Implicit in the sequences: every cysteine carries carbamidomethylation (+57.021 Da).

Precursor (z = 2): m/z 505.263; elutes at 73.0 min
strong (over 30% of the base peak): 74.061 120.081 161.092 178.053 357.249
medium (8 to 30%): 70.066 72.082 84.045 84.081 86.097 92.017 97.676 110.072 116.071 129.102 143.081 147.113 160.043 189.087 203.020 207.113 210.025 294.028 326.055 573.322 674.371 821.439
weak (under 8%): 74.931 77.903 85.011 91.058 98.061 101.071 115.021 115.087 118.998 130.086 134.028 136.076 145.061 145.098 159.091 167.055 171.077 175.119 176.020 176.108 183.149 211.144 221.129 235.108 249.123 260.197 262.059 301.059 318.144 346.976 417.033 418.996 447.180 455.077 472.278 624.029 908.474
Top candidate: TSFTTDPLK [very high, 99%]
Formula: C45H72N10O16
Theoretical neutral mass: 1008.5128 Da
Share of listed intensity explained: 54%
Backbone bonds with an ion: 8 of 8
Measured neutral mass: 1008.511 Da
Order not shown by the fragments: none
Explained peaks: y(1) +K 147.11, y(2) +L 260.20, y(3) +P 357.25, y(4) +D 472.28, y(5) +T 573.32, y(6) +T 674.37, y(7) +F 821.44, y(8) +S 908.47, b(2) +TS 189.09, y(1)-H2O 129.10, y(1)-NH3 130.09, b(2)-H2O 171.08, b(3)-H2O 318.14, a(1) 74.06, a(2) 161.09, PL-CO internal 183.15, SF-CO internal 207.11, PL internal 211.14, FT-CO internal 221.13, SF internal 235.11, FT internal 249.12, imm P 70.07, imm K-NH3 84.08, imm L/I 86.10, imm F 120.08

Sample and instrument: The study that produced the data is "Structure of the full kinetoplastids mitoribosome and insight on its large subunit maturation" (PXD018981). The study covers Leishmania tarentolae and Trypanosoma cruzi cruzi. Digestion: trypsin. Mass spectrometer: Q Exactive. Fragmentation method: HCD.